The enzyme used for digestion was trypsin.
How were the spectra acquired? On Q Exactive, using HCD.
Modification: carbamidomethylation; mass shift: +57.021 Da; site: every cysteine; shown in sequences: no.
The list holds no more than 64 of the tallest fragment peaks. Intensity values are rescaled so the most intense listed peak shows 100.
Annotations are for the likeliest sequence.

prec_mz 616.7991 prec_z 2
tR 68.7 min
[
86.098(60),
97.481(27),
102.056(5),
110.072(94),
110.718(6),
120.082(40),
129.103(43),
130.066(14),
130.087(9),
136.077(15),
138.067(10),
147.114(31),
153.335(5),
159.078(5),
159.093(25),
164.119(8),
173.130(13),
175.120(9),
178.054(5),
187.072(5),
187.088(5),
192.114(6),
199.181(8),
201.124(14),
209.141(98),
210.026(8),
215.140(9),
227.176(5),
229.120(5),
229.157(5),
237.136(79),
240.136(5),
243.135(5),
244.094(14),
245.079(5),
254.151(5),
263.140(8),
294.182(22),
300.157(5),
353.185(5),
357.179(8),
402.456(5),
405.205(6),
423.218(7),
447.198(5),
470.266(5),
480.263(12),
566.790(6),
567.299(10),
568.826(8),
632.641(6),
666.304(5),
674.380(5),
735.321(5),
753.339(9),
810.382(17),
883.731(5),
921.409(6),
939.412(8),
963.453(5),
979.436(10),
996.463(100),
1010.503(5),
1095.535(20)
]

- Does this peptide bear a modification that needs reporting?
  No modifications to list.

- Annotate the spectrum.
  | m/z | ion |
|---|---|
| 147.114 | y1 +K |
| 294.182 | y2 +F |
| 480.263 | y3 +W |
| 567.299 | y4 +S |
| 810.382 | y6 +NE |
| 996.463 | y7 +W |
| 1095.535 | y8 +V |
| 237.136 | b2 +HV |
| 423.218 | b3 +W |
| 666.304 | b5 +NE |
| 753.339 | b6 +S |
| 939.412 | b7 +W |
| 129.103 | y1-H2O |
| 130.087 | y1-NH3 |
| 979.436 | y7-NH3 |
| 405.205 | b3-H2O |
| 735.321 | b6-H2O |
| 921.409 | b7-H2O |
| 209.141 | a2 |
| 244.094 | internal-NE |
| 102.056 | imm E |
| 110.072 | imm H |
| 120.082 | imm F |
| 159.093 | imm W |

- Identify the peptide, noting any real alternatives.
  1. HVWNESWFK 99%

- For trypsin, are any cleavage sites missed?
  No missed cleavages.